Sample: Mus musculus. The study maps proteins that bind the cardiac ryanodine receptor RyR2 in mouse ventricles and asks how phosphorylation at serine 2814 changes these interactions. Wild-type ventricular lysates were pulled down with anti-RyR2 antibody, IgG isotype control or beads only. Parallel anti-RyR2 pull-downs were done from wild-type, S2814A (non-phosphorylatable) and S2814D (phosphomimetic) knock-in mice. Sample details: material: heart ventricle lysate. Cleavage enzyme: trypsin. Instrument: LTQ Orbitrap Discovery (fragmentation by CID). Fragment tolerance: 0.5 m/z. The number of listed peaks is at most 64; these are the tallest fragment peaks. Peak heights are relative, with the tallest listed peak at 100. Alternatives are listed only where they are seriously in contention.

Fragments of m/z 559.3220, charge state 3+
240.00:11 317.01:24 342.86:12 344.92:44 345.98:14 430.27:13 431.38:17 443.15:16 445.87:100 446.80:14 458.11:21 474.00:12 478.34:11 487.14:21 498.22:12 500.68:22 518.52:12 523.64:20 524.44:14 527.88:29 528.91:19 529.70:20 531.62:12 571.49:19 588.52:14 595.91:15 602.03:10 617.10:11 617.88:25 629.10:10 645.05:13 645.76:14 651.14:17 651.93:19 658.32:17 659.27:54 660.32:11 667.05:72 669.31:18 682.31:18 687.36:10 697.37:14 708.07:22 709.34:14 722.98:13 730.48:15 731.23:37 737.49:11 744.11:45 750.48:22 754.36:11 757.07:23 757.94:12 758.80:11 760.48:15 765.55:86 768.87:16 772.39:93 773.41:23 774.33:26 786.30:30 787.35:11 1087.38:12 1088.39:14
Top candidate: [Carbamidomethyl]-TGKVTLEYRPVIDK
ID confidence: 0.70
Interpreted peaks:
240.00 11 none
317.01 24 none
342.86 12 none
344.92 44 none
345.98 14 none
430.27 13 none
431.38 17 none
443.15 16 b4
445.87 100 y7 2+
446.80 14 none
458.11 21 none
474.00 12 none
478.34 11 none
487.14 21 none
498.22 12 none
500.68 22 none
518.52 12 none
523.64 20 none
524.44 14 none
527.88 29 none
528.91 19 none
529.70 20 none
531.62 12 none
571.49 19 y5
588.52 14 none
595.91 15 none
602.03 10 b10 2+
617.10 11 none
617.88 25 none
629.10 10 none
645.05 13 none
645.76 14 none
651.14 17 none
651.93 19 none
658.32 17 none
659.27 54 none
660.32 11 none
667.05 72 y11 2+
669.31 18 none
682.31 18 none
687.36 10 none
697.37 14 none
708.07 22 b12 2+
709.34 14 none
722.98 13 none
730.48 15 none
731.23 37 y12 2+
737.49 11 none
744.11 45 none
750.48 22 none
754.36 11 none
757.07 23 none
757.94 12 none
758.80 11 none
760.48 15 none
765.55 86 b13 2+
768.87 16 none
772.39 93 none
773.41 23 none
774.33 26 none
786.30 30 b7
787.35 11 b7 isotope
1087.38 12 none
1088.39 14 none